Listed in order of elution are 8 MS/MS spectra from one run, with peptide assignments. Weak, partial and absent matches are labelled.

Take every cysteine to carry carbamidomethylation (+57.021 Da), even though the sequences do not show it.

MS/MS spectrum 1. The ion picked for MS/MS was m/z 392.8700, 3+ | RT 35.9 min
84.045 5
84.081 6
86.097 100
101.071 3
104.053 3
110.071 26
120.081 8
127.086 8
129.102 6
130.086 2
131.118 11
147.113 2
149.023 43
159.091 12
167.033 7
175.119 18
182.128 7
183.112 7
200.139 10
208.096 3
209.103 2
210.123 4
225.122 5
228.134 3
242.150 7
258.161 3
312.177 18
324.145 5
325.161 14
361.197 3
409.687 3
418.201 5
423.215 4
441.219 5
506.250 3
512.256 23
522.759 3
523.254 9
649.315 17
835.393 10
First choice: IQVWHAEHR picked at isotope +1 (0.85)
Modifications: none
Monoisotopic mass: 1174.5996 Da
Order not shown by the fragments: I1-Q2
Fragment annotation: [(175.119, "y1"), (312.177, "y2"), (441.219, "y3"), (512.256, "y4"), (649.315, "y5"), (325.161, "y5²⁺"), (835.393, "y6"), (418.201, "y6²⁺"), (242.150, "b2"), (409.687, "y6-NH3²⁺"), (522.759, "y8-H2O²⁺"), (523.254, "y8-NH3²⁺"), (225.122, "b2-NH3"), (200.139, "internal QV-CO"), (209.103, "internal HA"), (228.134, "internal QV"), (324.145, "internal WH"), (423.215, "internal VWH"), (84.045, "Imm-E-H2O"), (86.097, "Imm-L/I"), (101.071, "Imm-Q"), (110.071, "Imm-H"), (159.091, "Imm-W")]

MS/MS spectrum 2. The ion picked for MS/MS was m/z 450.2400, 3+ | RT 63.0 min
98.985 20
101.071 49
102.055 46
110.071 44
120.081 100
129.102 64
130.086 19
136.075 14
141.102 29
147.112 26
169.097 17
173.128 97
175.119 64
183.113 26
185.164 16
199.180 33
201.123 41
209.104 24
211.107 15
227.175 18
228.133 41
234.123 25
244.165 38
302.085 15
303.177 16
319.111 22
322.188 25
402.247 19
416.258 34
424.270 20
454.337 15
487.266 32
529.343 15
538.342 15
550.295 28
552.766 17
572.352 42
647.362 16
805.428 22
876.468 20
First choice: LN(+0.98)FPASACALKR (0.55); LNFPASACALKR picked at isotope +1 (0.30)
A deamidated peptide is hard to tell from a heavier isotope of the unmodified one.
Fragment annotation (top candidate): [(175.119, "y1"), (647.362, "y5"), (805.428, "y7"), (876.468, "y8"), (487.266, "y9²⁺"), (211.107, "b2-H2O"), (201.123, "a2"), (120.081, "Imm-F")]

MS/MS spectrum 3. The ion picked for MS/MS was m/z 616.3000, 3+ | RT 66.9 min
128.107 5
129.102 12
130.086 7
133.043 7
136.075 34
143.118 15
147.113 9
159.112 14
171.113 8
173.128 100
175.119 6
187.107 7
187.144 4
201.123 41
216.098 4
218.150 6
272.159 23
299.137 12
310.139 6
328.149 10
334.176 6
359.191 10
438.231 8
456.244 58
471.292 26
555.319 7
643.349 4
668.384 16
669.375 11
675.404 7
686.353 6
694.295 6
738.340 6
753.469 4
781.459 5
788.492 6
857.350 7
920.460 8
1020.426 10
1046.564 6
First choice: SIAVYYDNPHMVPPDK picked at isotope +1 (0.90)
Modifications: none
Monoisotopic mass: 1844.8767 Da
Order not shown by the fragments: S1-I2, Y5-N8, P9-H10, P14-D15
Fragment annotation: [(147.113, "y1"), (359.191, "y3"), (456.244, "y4"), (555.319, "y5"), (686.353, "y6"), (920.460, "y8"), (738.340, "y12²⁺"), (201.123, "b2"), (272.159, "b3"), (129.102, "y1-H2O"), (130.086, "y1-NH3"), (438.231, "y4-H2O"), (173.128, "a2"), (143.118, "internal AV-CO"), (171.113, "internal AV"), (310.139, "internal PPD"), (334.176, "internal AVY"), (136.075, "Imm-Y")]

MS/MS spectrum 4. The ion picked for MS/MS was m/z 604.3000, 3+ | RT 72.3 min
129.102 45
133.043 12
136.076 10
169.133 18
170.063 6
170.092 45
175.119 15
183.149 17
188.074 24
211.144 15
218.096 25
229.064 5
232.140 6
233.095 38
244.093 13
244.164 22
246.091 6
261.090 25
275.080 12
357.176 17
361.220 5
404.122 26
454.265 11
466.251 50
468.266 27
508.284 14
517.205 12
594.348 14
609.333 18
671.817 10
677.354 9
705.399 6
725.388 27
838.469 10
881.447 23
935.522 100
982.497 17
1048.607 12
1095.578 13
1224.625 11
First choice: NMCNELLPIMKPHGR picked at isotope +1 (0.50); NMCN(+0.98)ELLPIMKPHGR (0.35)
A deamidated peptide is hard to tell from a heavier isotope of the unmodified one.
Fragment annotation (top candidate): [(175.119, "y1"), (232.140, "y2"), (466.251, "y4"), (594.348, "y5"), (725.388, "y6"), (838.469, "y7"), (935.522, "y8"), (468.266, "y8²⁺"), (1048.607, "y9"), (246.091, "b2"), (229.064, "b2-NH3"), (218.096, "a2"), (357.176, "internal NEL"), (404.122, "internal CNE"), (517.205, "internal CNEL"), (133.043, "Imm-C(cam)")]

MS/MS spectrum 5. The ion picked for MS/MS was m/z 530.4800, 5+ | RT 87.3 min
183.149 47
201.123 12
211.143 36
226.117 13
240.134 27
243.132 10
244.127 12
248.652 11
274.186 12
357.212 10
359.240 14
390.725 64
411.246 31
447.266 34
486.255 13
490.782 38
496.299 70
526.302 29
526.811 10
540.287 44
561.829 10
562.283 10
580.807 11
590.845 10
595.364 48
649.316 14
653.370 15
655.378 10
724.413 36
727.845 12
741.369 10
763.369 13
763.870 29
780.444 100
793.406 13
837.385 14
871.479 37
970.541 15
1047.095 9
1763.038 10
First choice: DKLEYFEERPFAAASIGQVHLAR picked at isotope +1 (0.90)
Modifications: none
Monoisotopic mass: 2646.3554 Da
Order not shown by the fragments: D1-K2, F6-F11, G17-Q18, L21-R23
Fragment annotation: [(359.240, "y3"), (496.299, "y4"), (248.652, "y4²⁺"), (595.364, "y5"), (780.444, "y7"), (390.725, "y7²⁺"), (447.266, "y8²⁺"), (490.782, "y9²⁺"), (526.302, "y10²⁺"), (561.829, "y11²⁺"), (244.127, "b2"), (357.212, "b3"), (486.255, "b4"), (649.316, "b5"), (727.845, "b11²⁺"), (763.369, "b12²⁺"), (226.117, "b2-H2O"), (201.123, "internal SI"), (243.132, "internal LE"), (763.870, "b12²⁺+i")]

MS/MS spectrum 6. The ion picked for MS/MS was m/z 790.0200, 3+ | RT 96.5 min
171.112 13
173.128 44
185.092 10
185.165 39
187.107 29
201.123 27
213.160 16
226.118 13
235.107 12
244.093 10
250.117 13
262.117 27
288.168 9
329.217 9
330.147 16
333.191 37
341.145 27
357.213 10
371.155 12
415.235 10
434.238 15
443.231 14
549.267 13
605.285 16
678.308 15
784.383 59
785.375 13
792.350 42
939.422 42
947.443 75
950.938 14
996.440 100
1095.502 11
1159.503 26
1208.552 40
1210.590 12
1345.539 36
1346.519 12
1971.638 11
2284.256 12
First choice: KPGADLSDYFNYGFNEDTWK picked at isotope +1 (0.50); KPGADLSDYFN(+0.98)YGFNEDTWK (0.35)
A deamidated peptide is hard to tell from a heavier isotope of the unmodified one.
Fragment annotation (top candidate): [(333.191, "y2"), (434.238, "y3"), (549.267, "y4"), (678.308, "y5"), (792.350, "y6"), (939.422, "y7"), (996.440, "y8"), (1159.503, "y9"), (784.383, "b8"), (947.443, "b9"), (1208.552, "b11"), (226.118, "b5-H2O²⁺"), (173.128, "internal LS-CO"), (201.123, "internal LS"), (244.093, "internal NE"), (262.117, "internal FN"), (341.145, "internal PGAD")]

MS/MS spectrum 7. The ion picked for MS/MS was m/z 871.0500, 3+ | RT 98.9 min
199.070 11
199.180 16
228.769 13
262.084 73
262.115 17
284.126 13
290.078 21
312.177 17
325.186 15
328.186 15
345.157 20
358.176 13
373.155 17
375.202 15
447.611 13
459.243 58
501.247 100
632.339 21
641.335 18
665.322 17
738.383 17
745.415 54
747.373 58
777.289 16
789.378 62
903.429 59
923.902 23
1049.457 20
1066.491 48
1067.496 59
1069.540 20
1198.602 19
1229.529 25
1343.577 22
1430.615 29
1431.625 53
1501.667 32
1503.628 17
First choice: TCENFLALCASNYYNGCIFHR picked at isotope +1 (0.90)
Modifications: only the fixed ones
Monoisotopic mass: 2609.1250 Da
Order not shown by the fragments: T1-C2, E3-C9, G16-I18, H20-R21
Fragment annotation: [(312.177, "y2"), (459.243, "y3"), (789.378, "y6"), (903.429, "y7"), (1066.491, "y8"), (1229.529, "y9"), (1343.577, "y10"), (1430.615, "y11"), (1501.667, "y12"), (262.084, "b2"), (358.176, "y5-NH3²⁺"), (1049.457, "y8-NH3"), (262.115, "internal NF"), (290.078, "internal CE"), (345.157, "internal ALC"), (375.202, "internal NFL"), (1067.496, "y8+i"), (1431.625, "y11+i")]

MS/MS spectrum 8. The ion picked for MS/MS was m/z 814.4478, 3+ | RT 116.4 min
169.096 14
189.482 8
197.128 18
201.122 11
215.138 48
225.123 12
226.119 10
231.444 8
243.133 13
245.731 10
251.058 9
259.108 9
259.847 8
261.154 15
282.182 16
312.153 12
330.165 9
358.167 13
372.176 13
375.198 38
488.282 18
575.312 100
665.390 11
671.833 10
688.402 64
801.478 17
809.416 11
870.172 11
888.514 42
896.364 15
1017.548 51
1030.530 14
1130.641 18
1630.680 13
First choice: ELEFQKGPTPAILESLISINNK (0.99)
Modifications: none
Monoisotopic mass: 2440.3213 Da
Order not shown by the fragments: E1-L2, F4-T9, P10-I12, N21-K22
Fragment annotation: [(261.154, "y2"), (375.198, "y3"), (488.282, "y4"), (575.312, "y5"), (688.402, "y6"), (801.478, "y7"), (888.514, "y8"), (1017.548, "y9"), (1130.641, "y10"), (243.133, "b2"), (372.176, "b3"), (1030.530, "b9"), (358.167, "y3-NH3"), (225.123, "b2-H2O"), (215.138, "a2"), (169.096, "internal PA"), (201.122, "internal SL"), (282.182, "internal PAI"), (312.153, "internal LES-H2O"), (330.165, "internal LES")]

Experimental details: organism=Homo sapiens. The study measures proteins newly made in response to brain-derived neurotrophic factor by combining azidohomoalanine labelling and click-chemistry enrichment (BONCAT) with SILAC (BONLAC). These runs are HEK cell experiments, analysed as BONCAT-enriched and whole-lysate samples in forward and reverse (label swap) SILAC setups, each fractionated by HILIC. Recorded for this sample: material: cultured cells; fraction: HILIC fraction 11. Proteins were proteolysed with trypsin. Fragmentation mode: HCD.